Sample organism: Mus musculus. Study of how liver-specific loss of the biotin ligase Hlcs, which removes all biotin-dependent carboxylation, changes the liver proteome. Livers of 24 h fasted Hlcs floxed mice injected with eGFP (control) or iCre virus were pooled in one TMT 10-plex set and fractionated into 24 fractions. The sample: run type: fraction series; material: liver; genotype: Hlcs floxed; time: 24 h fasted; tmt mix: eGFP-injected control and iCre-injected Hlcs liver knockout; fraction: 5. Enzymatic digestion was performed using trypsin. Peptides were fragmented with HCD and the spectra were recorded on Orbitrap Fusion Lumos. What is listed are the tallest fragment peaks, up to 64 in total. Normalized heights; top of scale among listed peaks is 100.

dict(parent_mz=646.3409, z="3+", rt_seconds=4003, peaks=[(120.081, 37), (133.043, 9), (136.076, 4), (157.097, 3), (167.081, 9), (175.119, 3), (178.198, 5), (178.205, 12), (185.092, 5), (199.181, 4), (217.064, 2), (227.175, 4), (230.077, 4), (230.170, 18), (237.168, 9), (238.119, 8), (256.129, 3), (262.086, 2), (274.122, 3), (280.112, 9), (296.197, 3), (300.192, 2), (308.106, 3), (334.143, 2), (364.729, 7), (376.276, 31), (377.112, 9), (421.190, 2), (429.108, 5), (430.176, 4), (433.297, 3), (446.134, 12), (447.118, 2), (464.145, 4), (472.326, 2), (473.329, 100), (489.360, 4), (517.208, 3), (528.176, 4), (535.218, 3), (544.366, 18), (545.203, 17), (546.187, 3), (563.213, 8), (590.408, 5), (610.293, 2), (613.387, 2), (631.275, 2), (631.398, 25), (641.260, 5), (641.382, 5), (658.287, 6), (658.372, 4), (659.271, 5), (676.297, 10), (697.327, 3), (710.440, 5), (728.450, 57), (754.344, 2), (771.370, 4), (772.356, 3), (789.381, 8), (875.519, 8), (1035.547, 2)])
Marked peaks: y1 +K(tmt) at 376.28; y2 +P at 473.33; y2++ at 237.17; y3 +A at 544.37; y4 +S at 631.40; y5 +P at 728.45; y5++ at 364.73; y6 +F at 875.52; y7 +C(cam) at 1035.55; b2 +DN at 230.08; b3 +M(ox) at 377.11; b4 +S at 464.15; b5 +V at 563.21; b6 +I at 676.30; b7 +L at 789.38; y4-H2O at 613.39; y5-H2O at 710.44; b4-H2O at 446.13; b4-NH3 at 447.12; b5-H2O at 545.20; b5-NH3 at 546.19; b6-H2O at 658.29; b6-NH3 at 659.27; b7-H2O at 771.37; b7-NH3 at 772.36; a5 at 535.22; int. PS-CO at 157.10; int. PS-H2O at 167.08; int. PS at 185.09; int. IL-CO at 199.18; int. IL at 227.18; int. PSA-H2O at 238.12; int. PSA at 256.13; int. NM(ox) at 262.09; int. IC(cam) at 274.12; int. C(cam)F-CO at 280.11; int. SVI at 300.19; int. C(cam)F at 308.11; int. M(ox)SV at 334.14; int. IC(cam)F at 421.19; immonium F at 120.08; immonium C(cam) at 133.04; tag ion at 230.17
Ranking:
1) DNM(ox)SVILIC(cam)FPSAPK(tmt) | firm, 99%
Modifications: oxidation on M3, carbamidomethylation on C9 and a TMT 6/10/11-plex tag on K15
Chemical formula: C83[13C]4H142N19[15N]O25S2
Mass error: +0.4 ppm
Explained intensity: 85%
Protein's organism: Mus musculus